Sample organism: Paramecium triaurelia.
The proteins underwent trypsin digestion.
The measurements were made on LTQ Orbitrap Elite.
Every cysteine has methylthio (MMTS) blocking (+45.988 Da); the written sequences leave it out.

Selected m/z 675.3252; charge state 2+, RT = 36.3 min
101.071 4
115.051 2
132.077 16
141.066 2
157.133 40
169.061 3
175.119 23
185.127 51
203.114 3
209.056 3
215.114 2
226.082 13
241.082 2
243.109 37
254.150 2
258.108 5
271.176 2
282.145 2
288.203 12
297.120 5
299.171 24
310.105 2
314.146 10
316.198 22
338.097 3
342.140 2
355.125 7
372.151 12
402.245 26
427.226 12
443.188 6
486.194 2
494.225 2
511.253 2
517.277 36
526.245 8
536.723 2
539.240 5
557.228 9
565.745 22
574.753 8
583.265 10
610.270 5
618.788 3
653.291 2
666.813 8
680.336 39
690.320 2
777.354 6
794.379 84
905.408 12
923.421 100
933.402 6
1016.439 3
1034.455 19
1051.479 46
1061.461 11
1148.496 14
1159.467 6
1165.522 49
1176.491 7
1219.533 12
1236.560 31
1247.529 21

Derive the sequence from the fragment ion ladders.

The precursor sits at m/z 675.3252 with charge 2+, so the neutral mass is 1348.636 Da.

The y ions, taken from the C-terminus, build up from water plus a proton (19.018):
y1 175.119: +156.101 = R
y2 288.203: +113.084 = L/I
y3 402.245: +114.042 = N
y4 517.277: +115.032 = D
y5 680.336: +163.059 = Y
y6 794.379: +114.043 = N
y7 923.421: +129.042 = E
y8 1051.479: +128.058 = Q
y9 1165.522: +114.043 = N
y10 1236.560: +71.038 = A
Going from the last y ion to the whole peptide (MH+): 113.08 = L/I

b-ion ladder, read starting at the N-terminus, from a single proton (1.007):
b2 185.127: +184.120 = a mass that would fit A + L/I
b3 299.171: +114.044 = N
b4 427.226: +128.055 = Q

The peptide assignment is IANQENYDNIR, for which the calculated mass is 1348.637 Da. The mass differences alone cannot distinguish L from I.

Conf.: 0.99
Interpreted peaks:
ion	m/z
y7	923.421
y6	794.379
b2	185.127
y9	1165.522
y8	1051.479
a2	157.133
y5	680.336
int NQ	243.109
y4	517.277
y10	1236.560
y3	402.245
b3	299.171
y1	175.119
y8-NH3	1034.455
y9-NH3	1148.496
b4	427.226
y2	288.203
y10-NH3	1219.533
y7-H2O	905.408
int NQE	372.151
y9 2+	583.265
int ANQ	314.146
y9-NH3 2+	574.753
p-NH3 2+	666.813
y8 2+	526.245
int ANQE	443.188
y6-NH3	777.354
y10-NH3 2+	610.270
int QE	258.108
b5-NH3	539.240
imm(Q)	101.071
y10 2+	618.788
int NQ-CO	215.114
int NQEN	486.194
b6-NH3	653.291
b3-NH3	282.145
a3	271.176